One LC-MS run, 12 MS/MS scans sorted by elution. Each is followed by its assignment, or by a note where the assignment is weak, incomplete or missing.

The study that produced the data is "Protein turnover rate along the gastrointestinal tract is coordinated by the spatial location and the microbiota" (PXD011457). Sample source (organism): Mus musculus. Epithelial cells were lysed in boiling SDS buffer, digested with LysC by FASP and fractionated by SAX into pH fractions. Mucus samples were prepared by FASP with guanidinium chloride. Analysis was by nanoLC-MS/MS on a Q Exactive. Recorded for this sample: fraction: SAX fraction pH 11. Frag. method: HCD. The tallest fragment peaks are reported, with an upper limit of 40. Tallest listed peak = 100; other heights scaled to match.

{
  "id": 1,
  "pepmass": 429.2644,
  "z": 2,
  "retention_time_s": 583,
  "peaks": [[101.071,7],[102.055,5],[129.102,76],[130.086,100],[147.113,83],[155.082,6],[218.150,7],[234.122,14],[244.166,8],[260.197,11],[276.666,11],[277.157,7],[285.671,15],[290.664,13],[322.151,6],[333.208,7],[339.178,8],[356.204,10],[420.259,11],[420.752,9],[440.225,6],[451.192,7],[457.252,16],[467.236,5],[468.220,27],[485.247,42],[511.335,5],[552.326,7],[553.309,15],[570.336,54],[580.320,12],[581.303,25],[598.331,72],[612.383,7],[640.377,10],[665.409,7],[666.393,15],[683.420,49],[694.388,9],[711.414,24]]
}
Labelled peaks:
a1 101.07
immonium E 102.06
y1-H2O 129.10
y1-NH3 130.09
y1 147.11
b4-H2O++ 234.12
y2 260.20
b5-H2O++ 290.66
b3-NH3 339.18
b3 356.20
p-H2O++ 420.26
p-NH3++ 420.75
a4 457.25
b4-H2O 467.24
b4-NH3 468.22
b4 485.25
a5 570.34
b5-H2O 580.32
b5-NH3 581.30
b5 598.33
a6 683.42
b6-NH3 694.39
b6 711.41
Possible sequences: {"QARELIK": "moderate, 75%", "QREAILK": "very weak, 15%", "QRAEIIK": "very weak, 5%"}
Different peptides fit this precursor.

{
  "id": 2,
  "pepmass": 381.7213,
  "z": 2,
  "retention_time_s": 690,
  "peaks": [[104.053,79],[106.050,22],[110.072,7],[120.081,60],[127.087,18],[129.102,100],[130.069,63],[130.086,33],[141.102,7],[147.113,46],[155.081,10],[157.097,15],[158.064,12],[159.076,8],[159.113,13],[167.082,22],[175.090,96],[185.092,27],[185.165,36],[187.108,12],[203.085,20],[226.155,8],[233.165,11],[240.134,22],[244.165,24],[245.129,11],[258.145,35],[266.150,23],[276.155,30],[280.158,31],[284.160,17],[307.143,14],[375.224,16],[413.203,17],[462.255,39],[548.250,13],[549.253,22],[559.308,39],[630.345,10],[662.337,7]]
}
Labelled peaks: no assignments
Possible sequences: unidentified

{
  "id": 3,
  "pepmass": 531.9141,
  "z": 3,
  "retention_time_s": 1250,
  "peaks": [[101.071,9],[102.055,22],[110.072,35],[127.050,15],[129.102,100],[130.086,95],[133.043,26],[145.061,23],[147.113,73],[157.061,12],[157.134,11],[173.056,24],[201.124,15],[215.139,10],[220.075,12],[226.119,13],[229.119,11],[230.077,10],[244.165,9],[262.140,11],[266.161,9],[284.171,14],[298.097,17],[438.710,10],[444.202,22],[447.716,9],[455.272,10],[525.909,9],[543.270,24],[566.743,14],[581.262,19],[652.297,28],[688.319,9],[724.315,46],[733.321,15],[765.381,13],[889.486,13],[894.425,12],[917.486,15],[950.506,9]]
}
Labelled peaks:
immonium E 102.06
y1-H2O 129.10
y1-NH3 130.09
a1 133.04
y1 147.11
a2 220.08
y2 262.14
p-H2O+++ 525.91
b10++ 566.74
b13++ 724.32
Possible sequences: {"C[Carbamidomethyl]SDGERARAELSDK": "strong, 90%"}
Calculated mass: 1592.7213 Da
Explained intensity: 48%
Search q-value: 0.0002
From protein: Myosin-11 (Myh11, O08638)
Residues: 1268-1281
Order not fixed by the main ion series: C1-E10, L11-S12
Looks chimeric with: NGGNQEVEIAHC[Carbamidomethyl]HK (3+, m/z 531.58): y2 284.17, y3 444.20, y4 581.26, y5 652.30, y6 765.38, y7 894.43

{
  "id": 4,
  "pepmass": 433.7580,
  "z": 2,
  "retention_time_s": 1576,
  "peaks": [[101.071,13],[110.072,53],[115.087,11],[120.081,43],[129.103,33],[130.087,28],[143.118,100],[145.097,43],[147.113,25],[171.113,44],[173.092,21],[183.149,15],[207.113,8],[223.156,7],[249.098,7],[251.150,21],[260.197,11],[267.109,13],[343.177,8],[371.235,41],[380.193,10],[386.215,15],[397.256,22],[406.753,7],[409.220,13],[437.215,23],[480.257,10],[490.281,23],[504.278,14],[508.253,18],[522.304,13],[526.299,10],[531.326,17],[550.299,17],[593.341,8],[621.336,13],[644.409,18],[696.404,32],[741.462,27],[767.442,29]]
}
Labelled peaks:
immonium H 110.07
y1-H2O 129.10
y1-NH3 130.09
a2 143.12
y1 147.11
b2 171.11
int. HL-CO 223.16
int. EH-H2O 249.10
int. HL 251.15
y2 260.20
int. EH 267.11
int. LEH 380.19
y3 397.26
int. GLEH 437.22
y4 526.30
y6 696.40
y7 767.44
Possible sequences: {"VAGLEHLK": "very strong, 99%"}
Calculated mass: 865.5022 Da
Explained intensity: 53%
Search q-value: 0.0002
From protein: Golgb1 protein (Golgb1, B2RWW2)
Residues: 1370-1377
Order not fixed by the main ion series: G3-L4

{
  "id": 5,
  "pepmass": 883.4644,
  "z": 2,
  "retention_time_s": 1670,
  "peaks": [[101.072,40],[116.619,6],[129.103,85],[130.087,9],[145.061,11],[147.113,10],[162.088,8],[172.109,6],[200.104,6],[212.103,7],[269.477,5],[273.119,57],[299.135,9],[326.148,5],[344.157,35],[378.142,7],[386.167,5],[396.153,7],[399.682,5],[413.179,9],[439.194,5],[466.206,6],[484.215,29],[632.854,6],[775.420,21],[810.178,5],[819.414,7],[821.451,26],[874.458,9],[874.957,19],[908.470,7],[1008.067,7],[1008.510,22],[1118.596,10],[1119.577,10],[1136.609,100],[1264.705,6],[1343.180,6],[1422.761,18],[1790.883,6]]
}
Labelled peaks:
immonium Q 101.07
y1-H2O 129.10
y1-NH3 130.09
b2 145.06
y1 147.11
int. QA-CO 172.11
int. QA 200.10
int. PN 212.10
b3 273.12
b4-H2O 326.15
b4 344.16
b5-H2O 413.18
b6-H2O 484.22
y11++ 632.85
p-H2O++ 874.46
p-NH3++ 874.96
y10-H2O 1118.60
y10-NH3 1119.58
y10 1136.61
y11 1264.71
y13 1422.76
Possible sequences: {"SGQASAKPNLRFSSSTK": "strong, 90%"}
Calculated mass: 1764.9119 Da
Explained intensity: 74%
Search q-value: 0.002
From protein: Peroxisomal bifunctional enzyme (Ehhadh, Q9DBM2)
Residues: 349-365
Order not fixed by the main ion series: S1-G2, S5-A6, P8-T16

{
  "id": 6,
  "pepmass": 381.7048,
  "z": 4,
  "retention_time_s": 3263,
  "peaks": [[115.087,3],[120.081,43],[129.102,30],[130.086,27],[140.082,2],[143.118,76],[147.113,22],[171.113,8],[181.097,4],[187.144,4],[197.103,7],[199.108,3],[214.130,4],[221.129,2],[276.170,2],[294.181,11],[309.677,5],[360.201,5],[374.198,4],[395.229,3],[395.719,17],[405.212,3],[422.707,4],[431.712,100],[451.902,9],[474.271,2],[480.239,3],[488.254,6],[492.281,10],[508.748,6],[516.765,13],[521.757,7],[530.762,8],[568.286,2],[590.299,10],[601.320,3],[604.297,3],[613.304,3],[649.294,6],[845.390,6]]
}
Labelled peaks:
immonium F 120.08
y1-H2O 129.10
y1-NH3 130.09
a2 143.12
y1 147.11
b2 171.11
int. PT-H2O 181.10
int. PT 199.11
int. GR 214.13
y2-H2O 276.17
y2 294.18
y3 395.23
y11+++ 451.90
y4-H2O 474.27
y4 492.28
b9++ 516.77
Possible sequences: {"GIGRFTREDPTFK": "strong, 90%"}
Calculated mass: 1522.7892 Da
Explained intensity: 55%
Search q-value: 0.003
From protein: Elongation factor G, mitochondrial (Gfm1, Q8K0D5)
Residues: 469-481
Order not fixed by the main ion series: G1-I2, G3-D9

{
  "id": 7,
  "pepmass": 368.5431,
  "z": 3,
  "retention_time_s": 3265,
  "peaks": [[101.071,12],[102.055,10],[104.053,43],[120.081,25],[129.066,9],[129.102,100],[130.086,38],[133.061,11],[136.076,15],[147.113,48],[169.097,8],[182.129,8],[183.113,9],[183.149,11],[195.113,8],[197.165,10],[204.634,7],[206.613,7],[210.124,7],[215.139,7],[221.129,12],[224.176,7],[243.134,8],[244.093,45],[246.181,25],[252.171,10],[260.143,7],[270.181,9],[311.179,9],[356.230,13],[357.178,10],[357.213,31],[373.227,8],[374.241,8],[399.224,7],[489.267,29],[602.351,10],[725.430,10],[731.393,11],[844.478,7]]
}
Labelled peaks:
immonium Q 101.07
immonium E 102.06
immonium M 104.05
y1-H2O 129.10
y1-NH3 130.09
y1 147.11
int. IE-CO 215.14
int. IE 243.13
int. DQ 244.09
y2 246.18
b2 260.14
y3-H2O 356.23
b6-NH3++ 357.18
y3-NH3 357.21
b3 373.23
y3 374.24
y4 489.27
y5 602.35
y6 731.39
y7 844.48
Possible sequences: {"MKIELDQVK": "very strong, 99%"}
Calculated mass: 1102.6056 Da
Explained intensity: 70%
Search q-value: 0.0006
From protein: Coiled-coil domain-containing protein 90B, mitochondrial (Ccdc90b, Q8C3X2)
Residues: 144-152
Order not fixed by the main ion series: M1-K2

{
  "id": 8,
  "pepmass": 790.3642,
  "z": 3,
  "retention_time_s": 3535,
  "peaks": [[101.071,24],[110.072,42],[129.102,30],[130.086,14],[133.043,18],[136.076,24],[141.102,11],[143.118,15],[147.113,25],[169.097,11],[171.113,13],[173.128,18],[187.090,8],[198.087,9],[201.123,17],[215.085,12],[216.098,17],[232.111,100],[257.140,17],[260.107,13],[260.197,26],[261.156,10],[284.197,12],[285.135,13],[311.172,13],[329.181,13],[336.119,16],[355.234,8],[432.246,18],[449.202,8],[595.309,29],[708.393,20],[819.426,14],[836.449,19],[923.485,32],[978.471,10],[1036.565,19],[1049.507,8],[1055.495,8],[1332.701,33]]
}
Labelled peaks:
immonium Q 101.07
y1-H2O 129.10
y1-NH3 130.09
a1 133.04
immonium Y 136.08
y1 147.11
int. GGT-H2O 198.09
int. GGT 216.10
a2 232.11
b2 260.11
y2 261.16
y19++ 1055.50
Possible sequences: {"C[Carbamidomethyl]VGGTAGC[Carbamidomethyl]EAYTPRVIQC[Carbamidomethyl]QNK": "weak, 60%"}

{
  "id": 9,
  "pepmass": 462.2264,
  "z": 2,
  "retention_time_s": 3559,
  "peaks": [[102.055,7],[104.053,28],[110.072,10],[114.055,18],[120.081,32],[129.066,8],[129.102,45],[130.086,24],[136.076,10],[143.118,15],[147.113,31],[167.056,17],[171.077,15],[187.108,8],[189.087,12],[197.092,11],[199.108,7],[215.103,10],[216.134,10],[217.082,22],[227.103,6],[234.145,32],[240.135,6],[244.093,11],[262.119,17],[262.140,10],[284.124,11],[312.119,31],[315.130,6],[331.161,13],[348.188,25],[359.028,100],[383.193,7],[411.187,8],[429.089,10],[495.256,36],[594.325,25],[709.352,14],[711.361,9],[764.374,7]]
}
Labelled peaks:
b1 114.06
immonium F 120.08
y1-H2O 129.10
y1-NH3 130.09
y1 147.11
a2 187.11
int. TD-CO 189.09
b2-H2O 197.09
b2 215.10
y2-H2O 216.13
int. TD 217.08
y2 234.15
int. FN 262.12
b3-H2O 312.12
y3-NH3 331.16
y3 348.19
b4-H2O 411.19
y4 495.26
y5 594.33
y6 709.35
Possible sequences: {"[Acetyl]-ATDVFNSK": "very strong, 99%"}
Calculated mass: 922.4396 Da
Explained intensity: 59%
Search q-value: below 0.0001
From protein: Tumor necrosis factor alpha-induced protein 8 (Tnfaip8, Q921Z5)
Residues: 12-19
Order not fixed by the main ion series: none

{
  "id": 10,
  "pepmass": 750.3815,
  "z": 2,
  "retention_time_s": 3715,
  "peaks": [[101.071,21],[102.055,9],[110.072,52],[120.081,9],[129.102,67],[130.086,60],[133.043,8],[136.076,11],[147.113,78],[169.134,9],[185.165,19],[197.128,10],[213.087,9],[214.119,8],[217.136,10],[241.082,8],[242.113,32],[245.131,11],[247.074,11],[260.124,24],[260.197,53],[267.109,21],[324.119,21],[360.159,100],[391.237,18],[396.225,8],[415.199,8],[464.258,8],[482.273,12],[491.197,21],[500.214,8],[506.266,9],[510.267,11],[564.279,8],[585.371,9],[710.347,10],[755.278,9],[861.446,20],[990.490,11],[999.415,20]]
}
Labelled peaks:
immonium Q 101.07
immonium E 102.06
immonium H 110.07
y1-H2O 129.10
y1-NH3 130.09
immonium C(cam) 133.04
y1 147.11
b3-H2O 242.11
b3 260.12
y2 260.20
int. HE 267.11
a5 482.27
b9++ 500.21
b5 510.27
y9++ 564.28
b7 710.35
y7 861.45
y8 990.49
b9 999.42
Possible sequences: {"TGTLHEAC[Carbamidomethyl]EQLLK": "very strong, 99%"}
Calculated mass: 1498.7450 Da
Explained intensity: 62%
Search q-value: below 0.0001
From protein: Conserved oligomeric Golgi complex subunit 3 (Cog3, Q8CI04)
Residues: 161-173
Order not fixed by the main ion series: T1-T3, C8-E9, Q10-L11

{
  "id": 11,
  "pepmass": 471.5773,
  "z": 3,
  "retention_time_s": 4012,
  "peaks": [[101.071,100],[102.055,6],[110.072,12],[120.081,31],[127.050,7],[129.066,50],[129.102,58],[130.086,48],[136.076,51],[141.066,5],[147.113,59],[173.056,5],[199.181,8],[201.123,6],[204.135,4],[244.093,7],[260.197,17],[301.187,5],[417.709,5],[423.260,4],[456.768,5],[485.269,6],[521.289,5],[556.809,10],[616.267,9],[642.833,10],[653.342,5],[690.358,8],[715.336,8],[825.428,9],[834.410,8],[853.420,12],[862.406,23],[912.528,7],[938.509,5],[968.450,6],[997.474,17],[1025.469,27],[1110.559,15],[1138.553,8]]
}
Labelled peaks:
a2 101.07
immonium E 102.06
immonium F 120.08
b2 129.07
y1-H2O 129.10
y1-NH3 130.09
immonium Y 136.08
y1 147.11
int. GD 173.06
int. AGD 244.09
y2 260.20
y3 423.26
y7++ 456.77
y8++ 521.29
y9++ 556.81
y11++ 642.83
y7 912.53
Possible sequences: {"GAGDAESRVFYLK": "very strong, 99%"}
Calculated mass: 1411.7096 Da
Explained intensity: 68%
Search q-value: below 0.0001
From protein: 14-3-3 protein sigma (Sfn, O70456)
Residues: 110-122
Order not fixed by the main ion series: G1-A2, G3-D4, S7-F10

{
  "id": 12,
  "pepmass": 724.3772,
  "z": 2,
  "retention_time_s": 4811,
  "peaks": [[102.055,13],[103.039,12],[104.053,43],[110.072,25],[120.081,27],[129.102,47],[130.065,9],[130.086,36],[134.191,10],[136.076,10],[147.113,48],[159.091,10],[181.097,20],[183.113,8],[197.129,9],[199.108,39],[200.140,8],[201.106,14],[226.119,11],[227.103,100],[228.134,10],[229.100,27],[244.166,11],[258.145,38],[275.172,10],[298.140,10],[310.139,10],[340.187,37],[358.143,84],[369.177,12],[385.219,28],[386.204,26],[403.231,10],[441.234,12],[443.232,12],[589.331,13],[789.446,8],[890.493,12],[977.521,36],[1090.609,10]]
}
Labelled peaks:
immonium E 102.06
immonium M 104.05
y1-H2O 129.10
y1-NH3 130.09
y1 147.11
int. PE-CO 199.11
int. VQ-CO 200.14
a2 201.11
int. PE 227.10
int. VQ 228.13
b2 229.10
y2-NH3 258.15
y2 275.17
int. PEL 340.19
b3 358.14
y3-H2O 385.22
y3-NH3 386.20
y3 403.23
y5 589.33
y7 789.45
y8 890.49
y9 977.52
y10 1090.61
Possible sequences: {"MPELSTSLSVQQK": "very strong, 99%"}
Calculated mass: 1446.7388 Da
Explained intensity: 76%
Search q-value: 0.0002
From protein: UPAR/Ly6 domain-containing protein (1810065E05Rik, Q9D8K1)
Residues: 60-72
Order not fixed by the main ion series: M1-P2, S7-L8, S9-V10